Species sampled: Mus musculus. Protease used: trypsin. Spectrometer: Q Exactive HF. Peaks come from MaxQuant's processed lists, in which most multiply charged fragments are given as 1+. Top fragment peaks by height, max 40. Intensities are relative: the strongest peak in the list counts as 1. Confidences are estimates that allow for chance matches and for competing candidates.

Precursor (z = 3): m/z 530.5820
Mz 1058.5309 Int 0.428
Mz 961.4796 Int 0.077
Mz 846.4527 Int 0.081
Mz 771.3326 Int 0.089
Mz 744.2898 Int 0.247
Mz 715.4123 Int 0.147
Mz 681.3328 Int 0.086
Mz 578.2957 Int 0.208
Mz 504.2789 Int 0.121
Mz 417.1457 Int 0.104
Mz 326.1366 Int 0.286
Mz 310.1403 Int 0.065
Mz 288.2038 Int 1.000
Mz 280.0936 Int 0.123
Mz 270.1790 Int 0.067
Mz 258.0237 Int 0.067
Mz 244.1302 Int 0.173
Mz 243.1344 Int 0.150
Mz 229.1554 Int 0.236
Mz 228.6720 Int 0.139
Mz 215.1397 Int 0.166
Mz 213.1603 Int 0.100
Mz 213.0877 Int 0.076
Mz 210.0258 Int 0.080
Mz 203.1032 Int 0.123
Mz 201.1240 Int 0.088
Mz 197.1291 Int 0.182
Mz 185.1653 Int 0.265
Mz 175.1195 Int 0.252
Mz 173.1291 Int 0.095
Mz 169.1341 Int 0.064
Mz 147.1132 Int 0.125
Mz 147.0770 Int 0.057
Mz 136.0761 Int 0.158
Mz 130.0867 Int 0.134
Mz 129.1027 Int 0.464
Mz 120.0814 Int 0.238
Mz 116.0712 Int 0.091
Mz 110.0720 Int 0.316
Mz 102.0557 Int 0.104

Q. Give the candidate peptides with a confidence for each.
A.
#1 HC[Carbamidomethyl]HPPDMGGLEALR [very strong, 99%]

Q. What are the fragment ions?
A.
ion	m/z
imm. E	102.0557
imm. H	110.0720
y1	175.1195
int. PD	213.0877
int. LE-28	215.1397
int. LE	243.1344
y2	288.2038
int. PPD	310.1403
b3-18	417.1457
y11^2	578.2957
y7	715.4123
b6	744.2898
y8	846.4527
y9	961.4796
y10	1058.5309

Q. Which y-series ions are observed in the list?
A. y1, y2, y7, y8, y9, y10 and y11.